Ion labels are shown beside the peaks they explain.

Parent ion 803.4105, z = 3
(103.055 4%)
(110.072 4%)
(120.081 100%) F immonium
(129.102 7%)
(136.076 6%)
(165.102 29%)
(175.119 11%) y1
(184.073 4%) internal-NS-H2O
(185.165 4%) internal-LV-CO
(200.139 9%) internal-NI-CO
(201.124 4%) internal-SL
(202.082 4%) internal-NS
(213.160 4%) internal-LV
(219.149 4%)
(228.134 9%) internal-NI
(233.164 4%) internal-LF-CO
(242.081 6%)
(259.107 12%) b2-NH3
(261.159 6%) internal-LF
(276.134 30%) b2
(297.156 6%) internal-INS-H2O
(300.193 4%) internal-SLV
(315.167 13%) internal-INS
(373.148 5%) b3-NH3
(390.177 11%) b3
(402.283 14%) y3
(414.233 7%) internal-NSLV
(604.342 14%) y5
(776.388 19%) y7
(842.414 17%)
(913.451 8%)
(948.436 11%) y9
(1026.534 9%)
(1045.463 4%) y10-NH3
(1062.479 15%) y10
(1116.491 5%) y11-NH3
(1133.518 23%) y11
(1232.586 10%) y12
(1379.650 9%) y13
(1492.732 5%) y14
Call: FQNINSLVLFVANGDGDSDKVR (confidence 99%)
Modifications: none | Formula: C105H166N30O35 | Monoisotopic mass: 2407.2132 Da | Mass error: -1.5 ppm | Share of listed intensity explained: 80% | Cleavages seen: 12 of 21 | Source protein: Thioredoxin (NCU02520, Q7SHU3) | Protein positions: 275-296 | Taxon: Neurospora crassa | Measured neutral mass: 2407.210 Da

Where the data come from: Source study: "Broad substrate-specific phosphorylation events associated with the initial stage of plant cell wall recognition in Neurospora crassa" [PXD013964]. The analysed material came from Neurospora crassa. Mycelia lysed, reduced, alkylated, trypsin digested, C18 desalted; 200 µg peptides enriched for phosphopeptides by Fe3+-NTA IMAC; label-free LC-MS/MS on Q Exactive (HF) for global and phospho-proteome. The sample: strain: FGSC 2489; genotype: wild type; medium: Vogel's salts, pre-grown on 2% sucrose; treatment: glucomannodextrins; dose: 2 mM; time: 2 minute. Cleaved with trypsin.